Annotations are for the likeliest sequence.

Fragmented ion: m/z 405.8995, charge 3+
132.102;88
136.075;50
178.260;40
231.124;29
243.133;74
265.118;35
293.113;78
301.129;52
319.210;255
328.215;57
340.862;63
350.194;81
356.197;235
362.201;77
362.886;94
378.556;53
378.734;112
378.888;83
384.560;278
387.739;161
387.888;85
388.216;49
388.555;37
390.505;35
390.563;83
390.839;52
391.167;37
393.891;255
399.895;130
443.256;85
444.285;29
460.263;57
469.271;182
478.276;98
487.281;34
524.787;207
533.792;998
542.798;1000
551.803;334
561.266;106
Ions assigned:
542.798 → b_8²⁺
533.792 → b_8-H2O²⁺
319.210 → b_5-H2O²⁺
469.271 → b_7-H2O²⁺
387.739 → b_6-H2O²⁺
399.895 → parent-H2O³⁺
561.266 → y_4
478.276 → b_7²⁺
362.886 → y_8³⁺
132.102 → y_1
293.113 → internal YE
243.133 → b_2
328.215 → b_5²⁺
301.129 → internal HY
136.075 → Imm-Y
265.118 → internal YE-CO
487.281 → y_7²⁺
Sequences that fit:
1. ELRKKHYEL (confidence 98%)
Chemical formula: C55H90N16O15 | Precursor mass error: -0.4 ppm | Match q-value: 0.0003 | Protein: Huntingtin-interacting protein 1 (HIP1, O00291) | Position in protein: 1003-1011 | Protein's organism: Homo sapiens

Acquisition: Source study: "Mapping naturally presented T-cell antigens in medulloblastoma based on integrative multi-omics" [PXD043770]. organism=Homo sapiens. Sample details: material: brain tumor tissue; clinical group: medulloblastoma; extract: HLA class I immunoprecipitation (W6/32). Keep in mind that nobody digested this sample with a protease before measuring it. The fragmentation method was CID, and the measurements were made on Orbitrap Fusion Lumos.